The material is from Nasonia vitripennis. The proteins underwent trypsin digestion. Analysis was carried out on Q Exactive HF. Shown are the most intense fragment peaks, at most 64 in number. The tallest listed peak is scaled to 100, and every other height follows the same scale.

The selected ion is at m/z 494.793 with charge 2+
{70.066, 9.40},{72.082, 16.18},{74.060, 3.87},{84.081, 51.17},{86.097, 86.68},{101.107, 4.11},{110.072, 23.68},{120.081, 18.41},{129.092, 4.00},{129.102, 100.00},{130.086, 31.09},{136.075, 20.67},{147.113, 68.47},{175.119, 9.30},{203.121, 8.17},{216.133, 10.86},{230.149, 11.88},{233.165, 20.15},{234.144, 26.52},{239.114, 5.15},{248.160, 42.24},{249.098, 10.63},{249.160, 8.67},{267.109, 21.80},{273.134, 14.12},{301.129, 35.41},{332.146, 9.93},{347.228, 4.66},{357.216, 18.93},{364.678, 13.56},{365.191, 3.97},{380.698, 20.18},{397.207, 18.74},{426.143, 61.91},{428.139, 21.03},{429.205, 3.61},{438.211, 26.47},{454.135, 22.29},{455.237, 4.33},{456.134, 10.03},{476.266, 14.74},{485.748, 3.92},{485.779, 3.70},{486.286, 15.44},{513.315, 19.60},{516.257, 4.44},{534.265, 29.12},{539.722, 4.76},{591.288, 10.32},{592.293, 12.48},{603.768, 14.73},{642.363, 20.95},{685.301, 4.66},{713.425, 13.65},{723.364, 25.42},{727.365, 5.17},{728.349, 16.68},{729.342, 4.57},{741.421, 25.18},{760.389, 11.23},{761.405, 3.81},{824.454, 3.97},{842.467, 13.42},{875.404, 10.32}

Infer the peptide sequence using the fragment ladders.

Neutral precursor mass: 987.571 Da, from m/z 494.793 at charge 2+.

The y series goes from the C-terminus, and its starting value is water plus a proton (19.018):
y1 147.113: +128.095 = K
y2 248.160: +101.047 = T
y3 347.228: +99.068 = V
y4 476.266: +129.038 = E
y5 591.288: +115.022 = D
From the end of the y ladder to the whole peptide (MH+): 397.29 = an unassigned stretch

The b series goes from the N-terminus, and its starting value is a proton (1.007):
b? 513.315: +512.308 = an unassigned stretch
b? 642.363: +129.048 = E
b? 741.421: +99.058 = V
b? 842.467: +101.046 = T
From the last b ion to the whole peptide (MH+, less water): 128.10 = K

So far the sequence reads <gap 397.29>DEVTK, with masses in place of the unread parts.

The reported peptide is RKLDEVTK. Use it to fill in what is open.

397.29 Da is RKL, whose residues add up to 397.280.
Its calculated mass is 987.571 Da, and the precursor gives 987.571.

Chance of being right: 0.99
Peak labels: 147.113 = y1, 248.160 = y2, 347.228 = y3, 476.266 = y4, 591.288 = y5, 513.315 = b4, 642.363 = b5, 741.421 = b6, 842.467 = b7, 129.102 = y1-H2O, 130.086 = y1-NH3, 230.149 = y2-H2O, 824.454 = b7-H2O, 713.425 = a6, 485.779 = precursor-H2O++, 486.286 = precursor-NH3++, 72.082 = immonium V, 74.060 = immonium T, 84.081 = immonium K-NH3, 86.097 = immonium L/I, 101.107 = immonium K